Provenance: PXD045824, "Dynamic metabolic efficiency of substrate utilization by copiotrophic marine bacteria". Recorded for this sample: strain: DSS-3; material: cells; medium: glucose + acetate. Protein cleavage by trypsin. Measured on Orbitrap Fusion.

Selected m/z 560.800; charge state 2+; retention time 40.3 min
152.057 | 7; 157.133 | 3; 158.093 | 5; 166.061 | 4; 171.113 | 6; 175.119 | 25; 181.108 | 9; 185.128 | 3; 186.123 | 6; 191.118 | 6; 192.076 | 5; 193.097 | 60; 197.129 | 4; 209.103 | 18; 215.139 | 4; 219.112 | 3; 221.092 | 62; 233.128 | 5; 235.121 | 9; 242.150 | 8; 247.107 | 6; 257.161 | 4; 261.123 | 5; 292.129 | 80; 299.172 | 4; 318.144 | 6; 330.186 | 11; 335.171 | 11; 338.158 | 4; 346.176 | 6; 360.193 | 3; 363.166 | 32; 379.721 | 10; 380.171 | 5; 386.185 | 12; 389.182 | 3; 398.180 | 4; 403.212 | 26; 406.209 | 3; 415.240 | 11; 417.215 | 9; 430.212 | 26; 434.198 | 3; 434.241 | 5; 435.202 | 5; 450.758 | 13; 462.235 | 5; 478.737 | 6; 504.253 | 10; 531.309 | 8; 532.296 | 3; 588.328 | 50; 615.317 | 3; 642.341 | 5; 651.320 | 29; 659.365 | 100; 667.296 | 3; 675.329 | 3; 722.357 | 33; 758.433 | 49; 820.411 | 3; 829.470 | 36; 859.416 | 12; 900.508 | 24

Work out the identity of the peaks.
158.09 (y1-NH3), 171.11 (internal-AV), 175.12 (y1), 186.12 (internal-GK), 193.10 (a2), 221.09 (b2), 242.15 (internal-AAV), 257.16 (internal-AGK), 292.13 (b3), 299.17 (internal-AVAG), 330.19 (y6++), 335.17 (a4), 363.17 (b4), 379.72 (y7++), 386.19 (y3-NH3), 403.21 (y3), 415.24 (y8++), 434.24 (a5), 450.76 (y9++), 462.24 (b5), 531.31 (y4), 588.33 (y5), 642.34 (y6-NH3), 659.37 (y6), 758.43 (y7), 829.47 (y8), 900.51 (y9)

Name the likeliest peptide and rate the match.
GYAAVAGKPMR
Posterior probability: 99%
Likely also present: YPHAFSGGQR/2 at m/z 560.27, with 261.12 (b2), 398.18 (b3), 504.25 (y5), 651.32 (y6), 722.36 (y7), 859.42 (y8)